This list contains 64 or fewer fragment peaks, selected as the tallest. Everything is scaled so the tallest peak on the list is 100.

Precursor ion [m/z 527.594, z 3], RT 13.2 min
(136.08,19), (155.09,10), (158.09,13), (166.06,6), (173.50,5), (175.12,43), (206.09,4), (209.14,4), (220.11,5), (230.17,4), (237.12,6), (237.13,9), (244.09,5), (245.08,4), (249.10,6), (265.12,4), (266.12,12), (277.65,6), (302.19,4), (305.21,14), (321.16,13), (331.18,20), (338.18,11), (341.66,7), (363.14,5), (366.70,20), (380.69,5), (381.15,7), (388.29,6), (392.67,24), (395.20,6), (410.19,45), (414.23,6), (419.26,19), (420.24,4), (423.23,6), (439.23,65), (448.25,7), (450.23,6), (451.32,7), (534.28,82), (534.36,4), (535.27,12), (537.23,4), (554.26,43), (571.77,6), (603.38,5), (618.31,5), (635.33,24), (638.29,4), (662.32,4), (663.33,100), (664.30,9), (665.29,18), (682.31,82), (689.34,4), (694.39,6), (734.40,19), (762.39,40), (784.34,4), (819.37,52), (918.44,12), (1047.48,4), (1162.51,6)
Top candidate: (+304.21)-NDEVHQDTYR
Probability correct: 0.99
PTMs: a TMTpro tag on the N-terminus
Calculated monoisotopic mass: 1579.7551 Da
Cleavages seen: 9 of 9
Order taken from the database: none
Fragment annotation: 175.12 is y1, 338.18 is y2, 439.23 is y3, 554.26 is y4, 682.31 is y5, 819.37 is y6, 410.19 is y6^2+, 918.44 is y7, 1047.48 is y8, 1162.51 is y9, 419.26 is b1, 534.28 is b2, 663.33 is b3, 762.39 is b4, 450.23 is b5^2+, 571.77 is b7^2+, 158.09 is y1-NH3, 321.16 is y2-NH3, 537.23 is y4-NH3, 664.30 is y5-H2O, 665.29 is y5-NH3, 635.33 is a3, 734.40 is a4, 209.14 is internal VH-CO, 237.12 is internal TY-CO, 237.13 is internal VH, 244.09 is internal QD, 245.08 is internal DE, 265.12 is internal TY, 266.12 is internal HQ, 381.15 is internal HQD, 136.08 is immonium Y, 305.21 is intact tag

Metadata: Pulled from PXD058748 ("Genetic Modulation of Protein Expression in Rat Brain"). The sample was obtained from Rattus norvegicus. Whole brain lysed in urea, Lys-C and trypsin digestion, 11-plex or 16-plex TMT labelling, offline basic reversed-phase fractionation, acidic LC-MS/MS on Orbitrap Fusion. Recorded for this sample: material: whole brain. Protease: trypsin. Precursors were fragmented using HCD; instrument: Orbitrap Fusion.